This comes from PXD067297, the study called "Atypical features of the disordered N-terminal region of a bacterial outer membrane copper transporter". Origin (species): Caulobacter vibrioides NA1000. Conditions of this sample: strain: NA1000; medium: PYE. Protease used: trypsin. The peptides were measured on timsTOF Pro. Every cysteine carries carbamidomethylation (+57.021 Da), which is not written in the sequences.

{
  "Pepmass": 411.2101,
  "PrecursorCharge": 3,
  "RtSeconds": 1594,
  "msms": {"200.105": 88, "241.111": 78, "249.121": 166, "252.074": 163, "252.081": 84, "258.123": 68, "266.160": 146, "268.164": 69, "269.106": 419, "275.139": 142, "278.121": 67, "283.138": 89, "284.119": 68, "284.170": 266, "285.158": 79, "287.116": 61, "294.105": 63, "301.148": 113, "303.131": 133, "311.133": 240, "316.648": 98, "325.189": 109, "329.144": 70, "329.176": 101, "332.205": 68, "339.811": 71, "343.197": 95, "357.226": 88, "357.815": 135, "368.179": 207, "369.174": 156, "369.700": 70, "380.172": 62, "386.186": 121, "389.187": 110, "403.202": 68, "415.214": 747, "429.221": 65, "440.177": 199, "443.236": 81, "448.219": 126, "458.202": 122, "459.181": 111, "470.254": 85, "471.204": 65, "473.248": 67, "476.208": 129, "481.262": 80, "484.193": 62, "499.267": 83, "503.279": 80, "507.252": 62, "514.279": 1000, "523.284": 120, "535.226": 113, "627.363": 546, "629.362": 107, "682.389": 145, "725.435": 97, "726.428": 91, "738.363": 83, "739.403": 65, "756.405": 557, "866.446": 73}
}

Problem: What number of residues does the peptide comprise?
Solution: It contains 11 residues.

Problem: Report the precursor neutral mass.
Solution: It is 1230.608 Da, since (m/z − 1.00728) × 3 gives that value.

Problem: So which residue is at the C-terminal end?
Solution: K, lysine.

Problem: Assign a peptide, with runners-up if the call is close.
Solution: FEAGAEIVMHK
ID confidence: confident, 99%

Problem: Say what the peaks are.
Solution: 249.121 a2, 266.160 y2-H2O, 284.170 y2, 329.144 internal-EAGA, 369.700 y6-H2O²⁺, 415.214 y3, 448.219 a5, 458.202 b5-H2O, 476.208 b5, 514.279 y4, 627.363 y5, 756.405 y6, 866.446 y8-H2O

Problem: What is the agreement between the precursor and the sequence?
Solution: Error +1.4 ppm vs. calculated m/z 411.2095.

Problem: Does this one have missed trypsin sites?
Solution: None were missed.